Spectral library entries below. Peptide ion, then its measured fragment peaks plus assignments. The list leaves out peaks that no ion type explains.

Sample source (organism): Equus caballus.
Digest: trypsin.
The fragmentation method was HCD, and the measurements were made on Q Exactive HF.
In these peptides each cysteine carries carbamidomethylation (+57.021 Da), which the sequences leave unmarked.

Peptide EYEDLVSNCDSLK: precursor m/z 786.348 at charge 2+
201.124(40) internal-SL | 245.077(148) internal-ED | 265.118(472) a2 | 275.104(184) b2-H2O |
293.113(136) b2 | 347.228(93) y3 | 358.160(63) internal-EDL | 404.146(128) b3-H2O |
408.140(81) internal-YED | 462.255(51) y4 | 477.141(43) internal-SNCD | 519.173(339) b4-H2O |
537.180(87) b4 | 604.266(52) y5-H2O | 622.282(134) y5 | 632.253(48) b5-H2O |
650.267(73) b5 | 736.333(134) y6 | 777.356(166) precursor-H2O²⁺ | 806.337(40) y7-NH3 |
823.361(999) y7 | 922.430(617) y8 | 1035.522(149) y9 | 1150.550(215) y10 |
1261.588(58) y11-H2O | 1279.594(196) y11
Conf.: 99%